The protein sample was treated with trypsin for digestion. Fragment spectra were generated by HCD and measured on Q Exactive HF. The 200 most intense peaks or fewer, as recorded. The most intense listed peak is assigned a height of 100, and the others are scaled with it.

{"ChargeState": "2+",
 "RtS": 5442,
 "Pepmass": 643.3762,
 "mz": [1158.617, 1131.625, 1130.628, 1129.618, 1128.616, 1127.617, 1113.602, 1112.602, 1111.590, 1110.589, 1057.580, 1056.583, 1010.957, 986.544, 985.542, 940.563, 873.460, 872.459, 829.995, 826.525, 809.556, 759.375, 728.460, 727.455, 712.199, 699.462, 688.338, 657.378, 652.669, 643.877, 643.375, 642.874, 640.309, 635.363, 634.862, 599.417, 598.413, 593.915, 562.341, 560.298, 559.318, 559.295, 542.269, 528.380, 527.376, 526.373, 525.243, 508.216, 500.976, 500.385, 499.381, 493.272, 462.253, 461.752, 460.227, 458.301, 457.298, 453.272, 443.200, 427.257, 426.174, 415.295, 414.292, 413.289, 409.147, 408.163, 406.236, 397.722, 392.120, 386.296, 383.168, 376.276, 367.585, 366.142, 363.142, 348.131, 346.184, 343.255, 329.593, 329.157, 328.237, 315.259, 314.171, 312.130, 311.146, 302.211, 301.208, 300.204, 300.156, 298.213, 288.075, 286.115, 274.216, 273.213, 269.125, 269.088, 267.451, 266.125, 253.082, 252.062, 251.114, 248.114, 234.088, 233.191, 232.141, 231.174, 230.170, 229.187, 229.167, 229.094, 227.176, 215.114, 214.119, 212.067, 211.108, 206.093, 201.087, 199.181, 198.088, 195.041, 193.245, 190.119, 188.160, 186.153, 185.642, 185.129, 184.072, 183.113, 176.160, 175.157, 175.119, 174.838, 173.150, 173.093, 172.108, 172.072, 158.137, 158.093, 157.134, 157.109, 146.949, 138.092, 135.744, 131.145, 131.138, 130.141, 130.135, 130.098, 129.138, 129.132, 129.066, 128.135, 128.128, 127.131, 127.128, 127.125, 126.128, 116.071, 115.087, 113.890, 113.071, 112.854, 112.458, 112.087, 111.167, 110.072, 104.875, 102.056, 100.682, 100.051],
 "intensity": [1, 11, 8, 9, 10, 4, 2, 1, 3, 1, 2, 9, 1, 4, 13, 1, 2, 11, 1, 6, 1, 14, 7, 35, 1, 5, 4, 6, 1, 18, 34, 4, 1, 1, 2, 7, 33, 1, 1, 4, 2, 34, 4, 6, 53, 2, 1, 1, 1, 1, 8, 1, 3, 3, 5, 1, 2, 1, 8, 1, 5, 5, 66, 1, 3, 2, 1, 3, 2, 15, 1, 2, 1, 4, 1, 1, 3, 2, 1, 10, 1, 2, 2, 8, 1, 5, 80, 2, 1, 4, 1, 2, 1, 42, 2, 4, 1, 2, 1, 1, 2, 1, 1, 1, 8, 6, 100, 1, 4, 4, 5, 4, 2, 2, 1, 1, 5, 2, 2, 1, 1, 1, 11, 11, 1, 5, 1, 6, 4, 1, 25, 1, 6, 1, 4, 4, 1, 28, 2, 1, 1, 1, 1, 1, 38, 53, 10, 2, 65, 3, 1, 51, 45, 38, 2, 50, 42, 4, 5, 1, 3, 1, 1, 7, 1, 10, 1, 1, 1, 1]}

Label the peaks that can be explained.
102.056 Imm-E | 112.087 Imm-R-NH3 | 126.128 reporter | 127.125 reporter | 127.128 reporter | 127.131 reporter | 128.128 reporter | 128.135 reporter | 129.132 reporter | 129.138 reporter | 130.135 reporter | 130.141 reporter | 131.138 reporter | 131.145 reporter | 157.109 y1-H2O | 157.134 int LA-CO | 158.093 y1-NH3 | 172.072 int NG | 173.093 int AE-CO | 175.119 y1 | 185.129 int LA | 199.181 int LL-CO | 201.087 int AE | 214.119 int VN | 215.114 y2-NH3 | 227.176 int LL | 229.094 int NN | 230.170 cleaved tag | 231.174 cleaved tag 13C | 232.141 y2 | 273.213 a1 | 274.216 a1 13C | 286.115 int NNG | 298.213 int LLA | 300.156 int AEV | 301.208 b1 | 302.211 b1 13C | 314.171 int LAE | 329.157 y3-NH3 | 346.184 y3 | 386.296 a2 | 414.292 b2 | 415.295 b2 13C | 427.257 int LLAE | 443.200 y4-NH3 | 460.227 y4 | 493.272 y9 2+ | 499.381 a3 | 500.385 a3 13C | 527.376 b3 | 528.380 b3 13C | 542.269 y5-NH3 | 559.295 y5 | 560.298 y5 13C | 598.413 b4 | 599.417 b4 13C | 634.862 prec-NH3 2+ | 635.363 prec-NH3 2+ 13C | 643.375 prec 2+ | 643.877 prec 2+ 13C | 688.338 y6 | 699.462 a5 | 727.455 b5 | 728.460 b5 13C | 759.375 y7 | 826.525 b6 | 872.459 y8 | 873.460 y8 13C | 940.563 b7 | 985.542 y9 | 986.544 y9 13C

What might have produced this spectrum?
[TMT6plex]-ALLAEVNNGR - almost certain

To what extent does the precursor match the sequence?
The calculated m/z equals 643.3749; accordingly, the error equals +2.0 ppm.